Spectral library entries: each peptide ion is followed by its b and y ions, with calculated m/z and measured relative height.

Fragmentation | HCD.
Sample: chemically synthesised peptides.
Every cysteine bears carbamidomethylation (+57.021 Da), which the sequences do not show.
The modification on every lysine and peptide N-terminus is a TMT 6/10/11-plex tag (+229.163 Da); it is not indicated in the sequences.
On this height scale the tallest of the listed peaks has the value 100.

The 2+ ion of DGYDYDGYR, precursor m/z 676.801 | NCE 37
175.119	40	y1
338.182	3	y2
345.197	21	b1
395.204	100	y3
402.219	7	b2
510.231	2	y4
565.282	9	b3
673.294	32	y5
680.309	54	b4
788.321	3	y6
843.372	7	b5
951.384	1	y7
958.399	38	b6
1008.406	21	y8
1015.421	17	b7

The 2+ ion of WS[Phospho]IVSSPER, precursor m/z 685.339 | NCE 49
175.119	100	y1
304.162	3	y2
401.214	28	y3
416.250	31	b1
488.246	11	y4
575.278	12	y5
674.347	9	y6
787.431	6	y7

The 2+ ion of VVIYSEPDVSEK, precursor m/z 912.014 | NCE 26
329.239	43	b1
376.276	29	y1
428.307	57	b2
541.391	57	b3
592.350	14	y3
691.419	29	y4
704.454	29	b4
791.486	14	b5
903.498	100	y6
920.529	43	b6
1119.573	29	y8
1132.609	14	b8
1282.636	29	y9
1395.720	29	y10
1494.789	29	y11

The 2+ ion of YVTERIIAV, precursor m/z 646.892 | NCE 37
118.086	12	y1
189.123	24	y2
393.234	52	b1
439.750	100	b5 2+
492.302	51	b2
496.292	19	b6 2+
552.834	46	b7 2+
571.393	39	y5
588.353	23	b8 2+
593.350	35	b3
722.392	33	b4
801.483	22	y7
900.551	43	y8

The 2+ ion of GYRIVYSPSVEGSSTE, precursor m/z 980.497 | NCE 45
148.060	100	y1
249.108	89	y2
287.192	38	b1
336.140	5	y3
450.255	43	b2
583.332	23	b8 2+
606.356	55	b3
626.848	80	b9 2+
676.382	12	b10 2+
719.440	12	b4
740.904	15	b11 2+
769.414	8	b12 2+
818.509	12	b5
981.572	12	b6
1068.604	18	b7
1165.657	5	b8
1252.689	14	b9

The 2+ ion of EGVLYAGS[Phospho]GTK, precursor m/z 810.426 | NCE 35
359.213	47	b1
376.276	66	y1
416.234	45	b2
477.323	9	y2
515.303	100	b3
534.345	35	y3
628.387	83	b4
791.450	39	b5
862.487	25	b6
919.509	10	b7

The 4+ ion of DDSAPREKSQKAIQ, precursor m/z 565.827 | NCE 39
147.076	33	y1
260.160	7	y2
345.197	22	b1
436.227	7	b6 2+
460.224	100	b2
547.256	37	b3
548.338	9	y10 3+
572.017	4	y11 3+
601.028	89	y12 3+
618.293	33	b4
630.906	7	y7 2+
639.370	17	y13 3+
644.037	22	b11 3+
667.716	11	b12 3+
695.427	9	y8 2+
705.411	7	b13 3+
786.923	4	b10 2+
903.546	2	y6

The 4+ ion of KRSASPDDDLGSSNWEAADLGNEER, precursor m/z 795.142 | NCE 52
175.119	76	y1
294.218	3	b1 2+
304.162	46	y2
372.268	6	b2 2+
400.908	10	b7 3+
415.784	3	b3 2+
433.204	5	y3
439.251	11	b8 3+
451.303	6	b4 2+
477.593	33	b9 3+
494.819	12	b5 2+
543.345	4	b6 2+
547.247	5	y4
587.428	7	b1
600.859	50	b7 2+
604.269	31	y5
658.372	51	b8 2+
692.357	2	b15 3+
715.886	100	b9 2+
717.353	56	y6
772.428	5	b10 2+
800.938	7	b11 2+
832.380	12	y7
903.417	8	y8
974.454	11	y9
1103.496	5	y10
1200.710	3	b7

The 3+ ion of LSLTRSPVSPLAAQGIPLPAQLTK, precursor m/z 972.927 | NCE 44
343.254	32	b1
376.276	65	y1
400.763	6	b5 2+
430.286	35	b2
444.279	8	b6 2+
477.323	100	y2
542.340	9	b8 2+
543.370	19	b3
585.856	26	b9 2+
590.407	58	y3
634.382	30	b10 2+
644.418	14	b4
690.924	63	b11 2+
718.466	30	y4
726.443	76	b12 2+
761.961	28	b13 2+
789.503	23	y5
800.519	16	b5
825.991	34	b14 2+
854.501	23	b15 2+
886.556	82	y6
887.551	29	b6
999.640	9	y7
1083.672	11	b8
1096.693	22	y8
1170.704	17	b9
1267.757	7	b10
1380.841	9	b11
1451.878	8	b12
1465.894	5	y12
1522.915	16	b13
1707.995	7	b15

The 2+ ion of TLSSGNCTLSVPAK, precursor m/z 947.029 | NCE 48
331.218	100	b1
376.276	68	y1
444.302	55	b2
447.313	20	y2
531.334	41	b3
544.366	74	y3
618.366	21	b4
643.434	5	y4
675.387	20	b5
730.466	3	y5
789.430	23	b6
949.461	11	b7
1050.509	9	b8
1163.593	4	b9
1250.625	2	b10

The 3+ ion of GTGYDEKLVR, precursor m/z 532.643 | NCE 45
175.119	100	y1
274.187	12	y2
287.192	16	b1
372.768	9	y4 2+
387.271	10	y3
388.239	12	b2
437.290	30	y5 2+
445.261	42	b3
494.803	3	y6 2+
604.845	8	y8 2+
605.329	46	b7 2+
608.324	22	b4
655.369	5	y9 2+
661.871	6	b8 2+
711.406	10	b9 2+
723.351	71	b5
852.394	23	b6
873.572	3	y5
988.599	4	y6
1209.652	6	b7

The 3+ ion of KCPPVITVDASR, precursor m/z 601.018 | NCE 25
175.119	14	y1
294.218	7	b1 2+
333.188	70	y3
374.233	39	b2 2+
422.759	12	b3 2+
448.215	5	y4
520.820	34	b5 2+
527.798	14	y10 2+
547.283	5	y5
577.362	26	b6 2+
627.886	13	b7 2+
648.331	13	y6
677.420	7	b8 2+
734.934	100	b9 2+
747.459	8	b2
761.415	19	y7
770.452	9	b10 2+
813.968	7	b11 2+
860.484	5	y8
957.536	12	y9
1054.589	17	y10
1214.620	3	y11